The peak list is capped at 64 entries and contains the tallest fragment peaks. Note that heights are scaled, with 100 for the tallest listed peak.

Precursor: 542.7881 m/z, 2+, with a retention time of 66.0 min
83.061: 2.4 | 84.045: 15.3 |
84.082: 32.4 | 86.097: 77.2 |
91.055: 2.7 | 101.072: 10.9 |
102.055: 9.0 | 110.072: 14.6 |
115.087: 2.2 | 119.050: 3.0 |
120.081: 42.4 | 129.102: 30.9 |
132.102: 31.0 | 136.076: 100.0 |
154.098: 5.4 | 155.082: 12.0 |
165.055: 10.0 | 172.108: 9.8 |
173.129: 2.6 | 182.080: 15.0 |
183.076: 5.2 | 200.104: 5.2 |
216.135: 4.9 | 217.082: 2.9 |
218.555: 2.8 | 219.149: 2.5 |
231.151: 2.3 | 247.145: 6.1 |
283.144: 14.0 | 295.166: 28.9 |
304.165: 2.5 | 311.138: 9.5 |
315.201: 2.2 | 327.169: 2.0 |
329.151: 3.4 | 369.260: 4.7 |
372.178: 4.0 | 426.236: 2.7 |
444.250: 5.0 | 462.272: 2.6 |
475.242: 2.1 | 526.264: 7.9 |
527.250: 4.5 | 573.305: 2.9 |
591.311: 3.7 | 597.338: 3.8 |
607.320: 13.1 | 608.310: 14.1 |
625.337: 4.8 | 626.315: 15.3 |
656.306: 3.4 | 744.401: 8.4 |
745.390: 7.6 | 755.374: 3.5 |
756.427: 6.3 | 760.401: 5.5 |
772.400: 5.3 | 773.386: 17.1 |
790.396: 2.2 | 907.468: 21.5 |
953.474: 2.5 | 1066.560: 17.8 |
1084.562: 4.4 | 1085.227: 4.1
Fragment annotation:
132.102 → y1 +L
295.166 → y2 +Y
756.427 → y6
200.104 → b2 +QA
329.151 → b3 +E
953.474 → b8
183.076 → b2-NH3
311.138 → b3-H2O
526.264 → b5-H2O
527.250 → b5-NH3
625.337 → b6-H2O
626.315 → b6-NH3
772.400 → b7-H2O
773.386 → b7-NH3
101.072 → a1
172.108 → a2
216.135 → int SK
217.082 → int ES
219.149 → int VF-CO
247.145 → int VF
315.201 → int SKV
462.272 → int SKVF
84.045 → immonium E-H2O
84.082 → immonium K-NH3
86.097 → immonium L/I
102.055 → immonium E
120.081 → immonium F
136.076 → immonium Y
Assignment: QAESKVFYL (secure)
Formula: C51H77N11O15
Precursor error: +1.5 ppm
Cleavages seen: 4 of 8
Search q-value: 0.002
Source protein: 14-3-3 protein zeta/delta (YWHAZ, P63104)
Protein's organism: Homo sapiens
Precursor neutral mass: 1083.562 Da

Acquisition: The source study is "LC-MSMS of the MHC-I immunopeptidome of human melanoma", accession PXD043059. The material is from Homo sapiens. Sample details: extract: MHC class I immunoprecipitated peptides. Peptides analyzed as is, no protease digest. Acquisition instrument: orbitrap.